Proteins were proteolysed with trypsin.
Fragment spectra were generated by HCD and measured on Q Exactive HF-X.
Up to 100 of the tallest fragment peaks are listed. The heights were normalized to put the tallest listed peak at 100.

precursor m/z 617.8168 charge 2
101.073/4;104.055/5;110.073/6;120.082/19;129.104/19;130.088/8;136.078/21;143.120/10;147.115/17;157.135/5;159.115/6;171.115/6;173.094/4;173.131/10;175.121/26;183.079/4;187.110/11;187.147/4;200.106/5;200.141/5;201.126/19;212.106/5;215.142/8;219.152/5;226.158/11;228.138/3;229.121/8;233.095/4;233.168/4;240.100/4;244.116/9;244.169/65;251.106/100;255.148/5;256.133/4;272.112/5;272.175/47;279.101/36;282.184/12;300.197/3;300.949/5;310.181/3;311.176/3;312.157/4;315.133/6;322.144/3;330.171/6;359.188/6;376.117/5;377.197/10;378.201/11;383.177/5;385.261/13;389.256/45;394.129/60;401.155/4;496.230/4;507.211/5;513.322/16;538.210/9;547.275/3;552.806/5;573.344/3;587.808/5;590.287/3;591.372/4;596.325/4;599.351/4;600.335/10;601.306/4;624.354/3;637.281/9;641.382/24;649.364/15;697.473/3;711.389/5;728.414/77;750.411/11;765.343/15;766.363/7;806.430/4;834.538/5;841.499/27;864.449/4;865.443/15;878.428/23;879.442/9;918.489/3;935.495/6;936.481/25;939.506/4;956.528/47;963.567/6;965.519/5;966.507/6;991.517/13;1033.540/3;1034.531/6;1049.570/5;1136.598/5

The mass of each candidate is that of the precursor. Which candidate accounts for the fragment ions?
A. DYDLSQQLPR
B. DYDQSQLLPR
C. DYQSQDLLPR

Answer: A, DYDLSQQLPR. Ion types: b and y; matched: 11 for A, 7 for B and 5 for C.

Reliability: 0.99
Peak labels: 175.121: y1; 272.175: y2; 385.261: y3; 513.322: y4; 641.382: y5; 728.414: y6; 841.499: y7; 956.528: y8; 279.101: b2; 394.129: b3; 507.211: b4; 255.148: y2-17; 624.354: y5-17; 711.389: y6-17; 939.506: y8-17; 376.117: b3-18; 251.106: a2; 173.131: int LS-28; 201.126: int LS; 229.121: int DL; 101.073: Q immonium; 136.078: Y immonium
Likely also present: VSIANTPELYK (2+), giving 147.115: y1; 187.110: b2; 300.197: b3; 310.181: y2; 649.364: y5; 750.411: y6; 935.495: y8